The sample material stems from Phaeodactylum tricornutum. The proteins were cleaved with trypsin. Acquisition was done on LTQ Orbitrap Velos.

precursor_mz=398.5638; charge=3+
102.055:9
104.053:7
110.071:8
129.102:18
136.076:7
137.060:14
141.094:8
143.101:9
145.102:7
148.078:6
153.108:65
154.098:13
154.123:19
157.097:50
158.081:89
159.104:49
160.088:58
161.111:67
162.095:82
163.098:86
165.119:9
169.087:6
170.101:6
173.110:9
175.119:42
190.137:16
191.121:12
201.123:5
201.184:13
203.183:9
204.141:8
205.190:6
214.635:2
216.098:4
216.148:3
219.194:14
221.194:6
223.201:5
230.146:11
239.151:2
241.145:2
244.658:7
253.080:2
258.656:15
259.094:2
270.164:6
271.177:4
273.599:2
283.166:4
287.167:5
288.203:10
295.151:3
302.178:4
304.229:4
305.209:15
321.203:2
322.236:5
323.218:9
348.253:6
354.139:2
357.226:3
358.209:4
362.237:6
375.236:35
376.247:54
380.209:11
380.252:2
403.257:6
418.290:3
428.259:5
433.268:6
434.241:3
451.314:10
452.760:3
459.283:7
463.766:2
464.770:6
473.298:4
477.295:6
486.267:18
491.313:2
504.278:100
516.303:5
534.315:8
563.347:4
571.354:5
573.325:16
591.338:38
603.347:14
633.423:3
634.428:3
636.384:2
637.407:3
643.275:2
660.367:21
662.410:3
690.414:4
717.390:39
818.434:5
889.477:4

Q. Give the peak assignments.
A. 175.12 -> y1, 288.20 -> y2, 375.24 -> y3, 504.28 -> y4, 603.35 -> y5, 302.18 -> y5(2+), 660.37 -> y6, 717.39 -> y7, 818.43 -> y8, 376.25 -> b1, 477.30 -> b2, 534.32 -> b3, 591.34 -> b4, 690.41 -> b5, 271.18 -> y2-17, 357.23 -> y3-18, 358.21 -> y3-17, 486.27 -> y4-18, 459.28 -> b2-18, 516.30 -> b3-18, 573.33 -> b4-18, 348.25 -> a1, 563.35 -> a4, 662.41 -> a5, 216.10 -> int(TGG), 102.06 -> imm E

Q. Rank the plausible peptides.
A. [iTRAQ8plex]-ATGGVESLR
P(correct): 99%